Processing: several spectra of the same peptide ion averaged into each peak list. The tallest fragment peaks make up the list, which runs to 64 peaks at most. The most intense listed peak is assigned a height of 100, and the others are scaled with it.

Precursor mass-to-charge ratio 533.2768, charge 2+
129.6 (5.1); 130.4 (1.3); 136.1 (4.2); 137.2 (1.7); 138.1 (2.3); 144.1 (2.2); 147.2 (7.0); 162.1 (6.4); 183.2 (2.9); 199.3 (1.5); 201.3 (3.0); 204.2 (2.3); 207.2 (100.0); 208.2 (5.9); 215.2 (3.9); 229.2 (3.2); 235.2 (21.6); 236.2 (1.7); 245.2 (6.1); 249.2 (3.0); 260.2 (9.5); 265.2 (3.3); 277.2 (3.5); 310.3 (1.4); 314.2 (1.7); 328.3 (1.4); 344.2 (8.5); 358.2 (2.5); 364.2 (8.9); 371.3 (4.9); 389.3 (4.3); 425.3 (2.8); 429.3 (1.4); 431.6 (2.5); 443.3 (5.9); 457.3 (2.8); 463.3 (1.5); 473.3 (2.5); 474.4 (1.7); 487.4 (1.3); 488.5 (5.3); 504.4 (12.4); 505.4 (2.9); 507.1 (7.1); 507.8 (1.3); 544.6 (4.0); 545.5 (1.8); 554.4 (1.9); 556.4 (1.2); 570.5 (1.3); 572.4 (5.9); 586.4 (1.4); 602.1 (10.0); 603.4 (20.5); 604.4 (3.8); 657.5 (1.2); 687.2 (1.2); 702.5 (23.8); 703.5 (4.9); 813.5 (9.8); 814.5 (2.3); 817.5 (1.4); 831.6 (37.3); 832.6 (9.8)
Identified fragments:
* 147.2 = y1
* 260.2 = y2
* 389.3 = y3
* 504.4 = y4
* 603.4 = y5
* 702.5 = y6
* 831.6 = y7
* 235.2 = b2
* 364.2 = b3
* 463.3 = b4
* 371.3 = y3-H2O
* 813.5 = y7-H2O
* 207.2 = a2
* 505.4 = y4 13C
* 604.4 = y5 13C
* 703.5 = y6 13C
* 832.6 = y7 13C
Proposed sequence: SFEVVDEIK
Certainty: 0.99
Modified residues: none
Formula: C48H76N10O17
Theoretical neutral mass: 1064.5390 Da
Intensity explained: 66%

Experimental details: Sample organism: Zea mays. MS2 fragmentation method: HCD. Fragment masses are of low resolution, good to about 0.5 m/z.